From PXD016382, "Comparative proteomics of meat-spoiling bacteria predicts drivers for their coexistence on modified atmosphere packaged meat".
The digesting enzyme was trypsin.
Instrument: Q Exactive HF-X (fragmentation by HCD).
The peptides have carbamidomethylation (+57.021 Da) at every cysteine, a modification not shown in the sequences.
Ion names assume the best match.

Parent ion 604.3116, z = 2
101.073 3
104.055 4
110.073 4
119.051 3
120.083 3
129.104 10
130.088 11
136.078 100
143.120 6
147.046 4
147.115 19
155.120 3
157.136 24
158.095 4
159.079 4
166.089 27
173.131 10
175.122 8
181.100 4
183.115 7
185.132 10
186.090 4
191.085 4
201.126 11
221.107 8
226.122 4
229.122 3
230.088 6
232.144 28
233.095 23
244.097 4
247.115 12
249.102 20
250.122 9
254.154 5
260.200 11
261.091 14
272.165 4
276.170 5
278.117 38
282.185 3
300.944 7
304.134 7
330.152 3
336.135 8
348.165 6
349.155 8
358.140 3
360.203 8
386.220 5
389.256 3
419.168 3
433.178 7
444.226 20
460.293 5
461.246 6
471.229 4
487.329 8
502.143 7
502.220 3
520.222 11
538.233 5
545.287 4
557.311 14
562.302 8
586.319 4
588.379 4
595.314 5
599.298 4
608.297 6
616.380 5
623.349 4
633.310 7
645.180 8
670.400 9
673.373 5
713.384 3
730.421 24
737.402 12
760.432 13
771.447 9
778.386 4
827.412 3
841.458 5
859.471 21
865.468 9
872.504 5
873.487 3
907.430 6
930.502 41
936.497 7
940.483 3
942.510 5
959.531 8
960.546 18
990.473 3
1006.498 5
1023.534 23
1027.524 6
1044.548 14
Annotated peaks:
  175.122 y1
  232.144 y2
  444.226 y4
  557.311 y5
  670.400 y6
  771.447 y7
  872.504 y8
  959.531 y9
  249.102 b2
  336.135 b3
  538.233 b5
  158.095 y1-NH3
  942.510 y9-NH3
  520.222 b5-H2O
  633.310 b6-H2O
  221.107 a2
  595.314 precursor-H2O^2
  101.073 imm(Q)
  110.073 imm(H)
Candidates:
1) [Gln->pyro-Glu]-QHSTTILPDGR (fairly confident)
Cleavages seen: 8 of 10
Residues whose order the peaks leave open: Q1-H2, P8-D9
Probably co-isolated: AISAQNYAITR/2 at m/z 604.33, with b2 185.132, b3 272.165, y2 276.170, y3 389.256, y4 460.293, y6 737.402, y7 865.468, y8 936.497, y9 1023.534